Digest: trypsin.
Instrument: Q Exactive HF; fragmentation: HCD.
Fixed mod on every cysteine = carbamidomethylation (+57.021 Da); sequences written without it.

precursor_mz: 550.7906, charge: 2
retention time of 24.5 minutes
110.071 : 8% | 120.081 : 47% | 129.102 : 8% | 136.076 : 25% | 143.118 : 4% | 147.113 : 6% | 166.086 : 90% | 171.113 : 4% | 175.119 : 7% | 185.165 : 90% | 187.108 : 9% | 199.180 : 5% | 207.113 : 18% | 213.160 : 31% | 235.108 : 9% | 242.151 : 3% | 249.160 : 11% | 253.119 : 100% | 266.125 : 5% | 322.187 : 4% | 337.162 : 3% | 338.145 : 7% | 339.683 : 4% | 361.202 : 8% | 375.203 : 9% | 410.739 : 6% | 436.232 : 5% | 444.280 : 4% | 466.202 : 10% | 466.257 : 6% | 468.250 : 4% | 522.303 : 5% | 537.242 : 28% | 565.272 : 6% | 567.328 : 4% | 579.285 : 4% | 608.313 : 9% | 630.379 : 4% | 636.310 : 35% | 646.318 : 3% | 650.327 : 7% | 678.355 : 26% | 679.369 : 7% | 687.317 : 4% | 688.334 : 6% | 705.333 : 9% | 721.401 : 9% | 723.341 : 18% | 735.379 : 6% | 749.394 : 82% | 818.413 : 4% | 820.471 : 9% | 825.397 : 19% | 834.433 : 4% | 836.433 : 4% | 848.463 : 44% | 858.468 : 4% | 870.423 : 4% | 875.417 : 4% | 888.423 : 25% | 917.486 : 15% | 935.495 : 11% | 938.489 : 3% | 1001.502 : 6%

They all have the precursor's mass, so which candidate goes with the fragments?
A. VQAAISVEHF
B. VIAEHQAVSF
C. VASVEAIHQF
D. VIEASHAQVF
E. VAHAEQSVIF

B, sequence VIAEHQAVSF. The counts of b and y ions that match are 4 for A, 12 for B, 5 for C, 8 for D and 7 for E.

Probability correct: 0.99
Peak assignments: 110.071 immonium H, 120.081 immonium F, 143.118 int(AV-CO), 166.086 y_1, 171.113 int(AV), 185.165 a_2, 187.108 int(VS), 213.160 b_2, 235.108 y_2-H2O, 253.119 y_2, 266.125 int(HQ), 337.162 int(HQA), 338.145 int(AEH), 339.683 b_6²⁺, 375.203 b_7²⁺, 436.232 int(HQAV), 466.202 int(AEHQ), 468.250 b_9²⁺, 678.355 b_6, 721.401 a_7, 749.394 b_7, 820.471 a_8, 848.463 b_8, 888.423 y_8, 917.486 b_9-H2O, 935.495 b_9, 1001.502 y_9